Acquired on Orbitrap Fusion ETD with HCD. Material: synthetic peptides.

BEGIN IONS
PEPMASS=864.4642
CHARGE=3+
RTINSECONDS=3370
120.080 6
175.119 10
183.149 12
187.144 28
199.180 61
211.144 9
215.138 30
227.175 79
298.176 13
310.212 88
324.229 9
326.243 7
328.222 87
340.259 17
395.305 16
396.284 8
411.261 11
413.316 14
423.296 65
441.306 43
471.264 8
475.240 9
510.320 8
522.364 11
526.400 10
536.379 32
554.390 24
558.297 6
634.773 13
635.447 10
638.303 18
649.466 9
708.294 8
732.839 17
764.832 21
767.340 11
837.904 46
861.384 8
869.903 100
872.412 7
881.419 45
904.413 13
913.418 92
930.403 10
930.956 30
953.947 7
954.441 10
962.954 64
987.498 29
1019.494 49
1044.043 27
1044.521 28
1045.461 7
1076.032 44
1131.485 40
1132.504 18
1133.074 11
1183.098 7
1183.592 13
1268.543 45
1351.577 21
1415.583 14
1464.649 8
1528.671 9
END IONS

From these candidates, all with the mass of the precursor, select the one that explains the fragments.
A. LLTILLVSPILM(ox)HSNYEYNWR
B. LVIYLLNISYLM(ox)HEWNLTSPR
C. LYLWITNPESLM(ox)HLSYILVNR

A; LLTILLVSPILM(ox)HSNYEYNWR. The b and y ion matches total 22 for A, 2 for B and 1 for C.

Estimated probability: 0.99
Peak identities:
| m/z | ion |
|---|---|
| 175.119 | y1 |
| 183.149 | internal PI-CO |
| 187.144 | internal LT-CO |
| 199.180 | a2 |
| 211.144 | internal PI |
| 215.138 | internal LT |
| 227.175 | b2 |
| 298.176 | internal SPI |
| 310.212 | b3-H2O |
| 324.229 | internal PIL |
| 326.243 | internal LLV |
| 328.222 | b3 |
| 340.259 | internal ILL |
| 411.261 | internal SPIL |
| 413.316 | a4 |
| 423.296 | b4-H2O |
| 441.306 | b4 |
| 471.264 | internal PILM(ox) |
| 475.240 | y3 |
| 526.400 | a5 |
| 536.379 | b5-H2O |
| 554.390 | b5 |
| 634.773 | y9++ |
| 638.303 | y4 |
| 649.466 | b6-H2O |
| 708.294 | y10++ |
| 732.839 | y11-CH4SO++ |
| 764.832 | y11++ |
| 767.340 | y5 |
| 837.904 | y13-CH4SO++ |
| 861.384 | y13-NH3++ |
| 869.903 | y13++ |
| 881.419 | y14-CH4SO++ |
| 904.413 | y14-H2O++ |
| 913.418 | y14++ |
| 930.403 | y6 |
| 930.956 | y15-CH4SO++ |
| 953.947 | y15-H2O++ |
| 954.441 | y15-NH3++ |
| 962.954 | y15++ |
| 987.498 | y16-CH4SO++ |
| 1019.494 | y16++ |
| 1044.043 | y17-CH4SO++ |
| 1076.032 | y17++ |
| 1131.485 | y8 |
| 1132.504 | y8 M+1 |
| 1183.098 | y19++ |
| 1183.592 | y19++ M+1 |
| 1268.543 | y9 |
| 1351.577 | y10-CH4SO |
| 1415.583 | y10 |
| 1464.649 | y11-CH4SO |
| 1528.671 | y11 |